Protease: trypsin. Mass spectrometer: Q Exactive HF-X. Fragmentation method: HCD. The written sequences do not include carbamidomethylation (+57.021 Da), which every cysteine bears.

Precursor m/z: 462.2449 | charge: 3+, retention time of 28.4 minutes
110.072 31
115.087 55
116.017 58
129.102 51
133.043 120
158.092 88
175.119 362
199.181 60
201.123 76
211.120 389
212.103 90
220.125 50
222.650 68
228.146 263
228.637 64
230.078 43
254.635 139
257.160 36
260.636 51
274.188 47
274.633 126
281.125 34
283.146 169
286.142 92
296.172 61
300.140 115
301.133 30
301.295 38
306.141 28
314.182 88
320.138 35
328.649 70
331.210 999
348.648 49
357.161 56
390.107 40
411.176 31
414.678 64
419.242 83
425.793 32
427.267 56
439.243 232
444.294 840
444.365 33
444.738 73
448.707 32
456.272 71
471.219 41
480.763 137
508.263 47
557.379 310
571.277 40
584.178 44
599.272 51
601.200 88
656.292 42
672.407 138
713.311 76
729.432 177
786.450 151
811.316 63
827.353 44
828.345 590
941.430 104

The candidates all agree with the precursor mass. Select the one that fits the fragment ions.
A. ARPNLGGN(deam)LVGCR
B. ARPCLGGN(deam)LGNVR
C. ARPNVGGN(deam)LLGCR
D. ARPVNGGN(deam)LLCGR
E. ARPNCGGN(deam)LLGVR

ARPNCGGN(deam)LLGVR, choice E.

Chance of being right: 0.99
Labelled peaks: 133.04 (imm(C(cam))); 158.09 (y(1)-NH3); 175.12 (y(1)); 211.12 (b(2)-NH3); 212.10 (internal PN); 220.13 (b(4)(2+)); 222.65 (y(4)(2+)); 228.15 (b(2)); 230.08 (internal GGN(deam)); 257.16 (y(2)-NH3); 274.19 (y(2)); 286.14 (internal GN(deam)L); 300.14 (b(5)(2+)); 314.18 (y(3)-NH3); 320.14 (b(6)-NH3(2+)); 328.65 (b(6)(2+)); 331.21 (y(3)); 348.65 (b(7)-NH3(2+)); 357.16 (b(7)(2+)); 390.11 (internal CGGN(deam)); 414.68 (b(8)(2+)); 427.27 (y(4)-NH3); 439.24 (b(4)); 444.29 (y(4)); 471.22 (b(9)(2+)); 557.38 (y(5)); 571.28 (a(5)); 599.27 (b(5)); 656.29 (b(6)); 672.41 (y(6)); 713.31 (b(7)); 729.43 (y(7)); 786.45 (y(8)); 811.32 (b(8)-NH3); 828.35 (b(8)); 941.43 (b(9))